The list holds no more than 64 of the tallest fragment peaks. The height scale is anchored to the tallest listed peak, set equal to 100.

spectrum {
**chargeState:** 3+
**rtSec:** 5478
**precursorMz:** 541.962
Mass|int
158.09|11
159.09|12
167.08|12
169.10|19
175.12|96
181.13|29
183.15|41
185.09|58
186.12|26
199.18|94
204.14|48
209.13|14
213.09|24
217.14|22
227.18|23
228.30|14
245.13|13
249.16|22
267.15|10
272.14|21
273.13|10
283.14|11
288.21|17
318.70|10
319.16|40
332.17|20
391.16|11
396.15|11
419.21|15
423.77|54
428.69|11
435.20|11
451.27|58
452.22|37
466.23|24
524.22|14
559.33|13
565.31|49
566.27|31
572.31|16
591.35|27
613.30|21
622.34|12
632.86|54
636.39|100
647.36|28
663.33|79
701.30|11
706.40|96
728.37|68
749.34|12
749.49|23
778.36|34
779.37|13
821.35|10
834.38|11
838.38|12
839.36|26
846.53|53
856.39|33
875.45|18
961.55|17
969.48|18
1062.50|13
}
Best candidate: DPFFRDPIK[Carbamidomethyl]YIR, probability 90%
Modified residues: carbamidomethylation on K9
Formula: C77H114N20O19
Matched intensity: 48%
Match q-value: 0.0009
Order not fixed by the main ion series: D1-P2, P7-I8
Assigned peaks: y1-NH3 = 158.09 | y1 = 175.12 | a2 = 185.09 | b2 = 213.09 | int(PF-CO) = 217.14 | int(PF) = 245.13 | int(RD) = 272.14 | y2 = 288.21 | y4^2 = 318.70 | b5^2 = 332.17 | int(FRD) = 419.21 | y6^2 = 423.77 | y3 = 451.27 | y8^2 = 559.33 | int(FFRD) = 566.27 | y9^2 = 632.86 | y4 = 636.39 | b5 = 663.33 | y10^2 = 706.40 | b6 = 778.36 | y6 = 846.53 | y7 = 961.55

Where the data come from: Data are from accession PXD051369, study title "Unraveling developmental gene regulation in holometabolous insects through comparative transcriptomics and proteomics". Sample: Bombyx mori. The sample: material: whole animal; time: egg, freshly laid (white); stage: egg. The protein sample was treated with trypsin for digestion. Measured on Orbitrap Exploris 480 (HCD).